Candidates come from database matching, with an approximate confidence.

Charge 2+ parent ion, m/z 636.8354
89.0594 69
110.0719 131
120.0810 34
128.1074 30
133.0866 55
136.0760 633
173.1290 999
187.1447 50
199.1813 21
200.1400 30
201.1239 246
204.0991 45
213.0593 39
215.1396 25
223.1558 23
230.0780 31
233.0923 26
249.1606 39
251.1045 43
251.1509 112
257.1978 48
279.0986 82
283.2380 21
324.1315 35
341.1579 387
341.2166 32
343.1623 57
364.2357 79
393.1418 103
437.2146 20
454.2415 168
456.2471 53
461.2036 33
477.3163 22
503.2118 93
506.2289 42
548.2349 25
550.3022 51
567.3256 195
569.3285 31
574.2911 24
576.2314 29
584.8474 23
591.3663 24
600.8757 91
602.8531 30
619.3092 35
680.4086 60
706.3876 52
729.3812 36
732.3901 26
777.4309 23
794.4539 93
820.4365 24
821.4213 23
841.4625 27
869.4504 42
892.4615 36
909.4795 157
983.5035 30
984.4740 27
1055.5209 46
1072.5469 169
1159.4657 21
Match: SLYDNILLHNA (prob. 99%)
Formula: C57H89N15O18
Explained intensity: 78%
From protein: Lysosomal-trafficking regulator (LYST, Q99698)
Position in protein: 2437-2447
Organism: Homo sapiens
Observed mass: 1271.656 Da
Order taken from the database: S1-L2, N10-A11
Peak annotations: 204.0991 y2, 341.1579 y3, 454.2415 y4, 567.3256 y5, 680.4086 y6, 794.4539 y7, 909.4795 y8, 1072.5469 y9, 201.1239 b2, 324.1315 y3-NH3, 437.2146 y4-NH3, 550.3022 y5-NH3, 777.4309 y7-NH3, 892.4615 y8-NH3, 1055.5209 y9-NH3, 461.2036 b4-H2O, 576.2314 b5-NH3, 173.1290 a2, 223.1558 int. LH-CO, 230.0780 int. DN, 251.1045 int. YD-CO, 251.1509 int. LH, 279.0986 int. YD, 341.2166 int. NIL, 343.1623 int. DNI, 364.2357 int. LLH, 393.1418 int. YDN, 456.2471 int. DNIL, 477.3163 int. ILLH, 506.2289 int. LYDN, 110.0719 imm. H, 136.0760 imm. Y

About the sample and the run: Origin (species): Homo sapiens. Conditions of this sample: extract: MHC class I immunoprecipitated peptides. Protease treatment was omitted before the peptides were measured. Run on orbitrap.